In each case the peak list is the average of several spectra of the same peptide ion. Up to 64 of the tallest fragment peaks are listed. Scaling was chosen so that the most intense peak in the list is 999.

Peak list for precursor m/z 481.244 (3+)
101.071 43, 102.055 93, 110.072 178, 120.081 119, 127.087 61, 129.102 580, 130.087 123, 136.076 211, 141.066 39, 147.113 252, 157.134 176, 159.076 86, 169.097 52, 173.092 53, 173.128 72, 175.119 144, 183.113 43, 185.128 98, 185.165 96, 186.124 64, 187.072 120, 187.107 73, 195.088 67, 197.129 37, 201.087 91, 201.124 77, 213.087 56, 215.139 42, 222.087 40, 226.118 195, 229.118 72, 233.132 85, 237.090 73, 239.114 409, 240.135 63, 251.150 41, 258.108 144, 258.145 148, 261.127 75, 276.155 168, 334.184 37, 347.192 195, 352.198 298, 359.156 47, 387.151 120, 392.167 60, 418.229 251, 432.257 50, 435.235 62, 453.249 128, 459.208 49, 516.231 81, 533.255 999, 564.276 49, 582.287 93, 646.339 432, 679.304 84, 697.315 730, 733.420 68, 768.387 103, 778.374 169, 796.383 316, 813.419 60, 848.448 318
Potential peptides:
1. THLTEDVIN[Deamidated]AAEK - confident, 99%
Chemical formula: C61H100N16O24
Theoretical neutral mass: 1440.7096 Da
Bonds covered: 11 of 12
Protein: D-3-phosphoglycerate dehydrogenase (serA, P0A9T0)
Residues: 63-75
Taxon: Escherichia coli
Stretches of unproven order: T1-H2
Assignments:
  533.255 y5
  697.315 b6
  129.102 y1-H2O
  646.339 y6
  239.114 b2
  796.383 b7
  352.198 b3
  147.113 y1
  418.229 y4
  347.192 y3
  110.072 imm H
  778.374 b7-H2O
  276.155 y2
  258.145 y2-H2O
  258.108 N[Deamidated]AA internal
  453.249 b4
  130.087 y1-NH3
  387.151 N[Deamidated]AAE internal
  187.072 N[Deamidated]A internal
  768.387 a7
  582.287 b5
  102.055 imm E
  201.087 AE internal
  159.076 N[Deamidated]A-CO internal
  679.304 b6-H2O
  516.231 y5-NH3
  201.124 IN[Deamidated]-CO internal
  229.118 IN[Deamidated] internal
  435.235 b4-H2O
  173.092 AE-CO internal
  564.276 b5-H2O
  459.208 LTED internal
  215.139 LT internal
  251.150 HL internal
  197.129 LT-H2O internal
  334.184 b3-H2O

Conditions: Biological source: Escherichia coli. Fragmentation type: HCD.